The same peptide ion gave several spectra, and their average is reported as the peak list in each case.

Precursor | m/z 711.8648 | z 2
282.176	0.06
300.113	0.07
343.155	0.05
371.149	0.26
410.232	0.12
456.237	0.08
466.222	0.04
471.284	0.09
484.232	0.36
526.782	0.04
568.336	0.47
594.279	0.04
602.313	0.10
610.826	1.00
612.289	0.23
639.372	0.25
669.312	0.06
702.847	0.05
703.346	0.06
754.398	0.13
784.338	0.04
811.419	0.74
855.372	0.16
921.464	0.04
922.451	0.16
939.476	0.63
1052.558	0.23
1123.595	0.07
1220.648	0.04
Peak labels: y12²⁺ (610.826), y8 (811.419), y9 (939.476), y5 (568.336), b5 (484.232), b4 (371.149), y6 (639.372), y10 (1052.558), b6 (612.289), b9 (855.372), y9-NH3 (922.451), y7 (754.398), PALQ internal (410.232), y12-NH3²⁺ (602.313), y4 (471.284), a5 (456.237), y11 (1123.595), b3 (300.113), PAL internal (282.176), parent-NH3²⁺ (703.346), b7 (669.312), a4 (343.155), parent-H2O²⁺ (702.847), b6-H2O (594.279), y10²⁺ (526.782), b5-H2O (466.222), b8 (784.338), y12 (1220.648), y9-H2O (921.464)
Interpretation: SDPALQGDAPPQVK, high, 99%
Mods: none
Chemical formula: C61H99N17O22
Bond coverage: 9 of 13

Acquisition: The sample was prepared from Zea mays. Which fragmentation method? CID.